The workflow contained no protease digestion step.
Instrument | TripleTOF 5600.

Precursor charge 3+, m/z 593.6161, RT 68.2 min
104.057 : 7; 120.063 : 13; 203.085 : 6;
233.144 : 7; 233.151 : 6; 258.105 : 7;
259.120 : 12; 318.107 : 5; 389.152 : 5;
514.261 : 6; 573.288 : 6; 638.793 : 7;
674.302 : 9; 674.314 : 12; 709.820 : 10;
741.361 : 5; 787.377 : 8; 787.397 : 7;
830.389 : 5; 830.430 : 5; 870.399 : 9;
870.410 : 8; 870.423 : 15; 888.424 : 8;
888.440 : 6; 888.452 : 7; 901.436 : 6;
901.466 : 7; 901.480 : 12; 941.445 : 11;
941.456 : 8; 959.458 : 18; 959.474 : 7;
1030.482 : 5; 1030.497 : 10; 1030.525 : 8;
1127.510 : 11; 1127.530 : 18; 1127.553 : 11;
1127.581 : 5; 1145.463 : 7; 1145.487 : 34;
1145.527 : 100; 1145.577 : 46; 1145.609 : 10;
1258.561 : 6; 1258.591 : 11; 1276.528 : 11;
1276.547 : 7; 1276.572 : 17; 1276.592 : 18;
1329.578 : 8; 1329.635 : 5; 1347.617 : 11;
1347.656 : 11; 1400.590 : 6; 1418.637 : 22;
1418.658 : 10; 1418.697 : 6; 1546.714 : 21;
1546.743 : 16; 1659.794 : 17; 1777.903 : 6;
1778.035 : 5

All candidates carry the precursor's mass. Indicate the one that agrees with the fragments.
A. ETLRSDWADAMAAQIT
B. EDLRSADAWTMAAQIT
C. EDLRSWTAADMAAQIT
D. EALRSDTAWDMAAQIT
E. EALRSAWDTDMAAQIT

Answer: C
Number of matched b and y ions: 14 for A, 14 for B, 17 for C, 13 for D and 13 for E.

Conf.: secure
Fragment annotation: 120.06 = y1, 203.09 = internal-MA, 233.15 = y2, 258.11 = internal-AAD, 389.15 = internal-AADM, 514.26 = b4, 638.79 = b11^2+, 674.30 = b12^2+, 709.82 = b13^2+, 787.38 = b6, 830.39 = b15^2+, 870.41 = b7-H2O, 888.42 = b7, 941.45 = b8-H2O, 959.46 = b8, 1030.50 = b9, 1127.51 = b10-H2O, 1145.53 = b10, 1258.56 = b11-H2O, 1276.57 = b11, 1329.58 = b12-H2O, 1347.62 = b12, 1400.59 = b13-H2O, 1418.64 = b13, 1546.71 = b14, 1659.79 = b15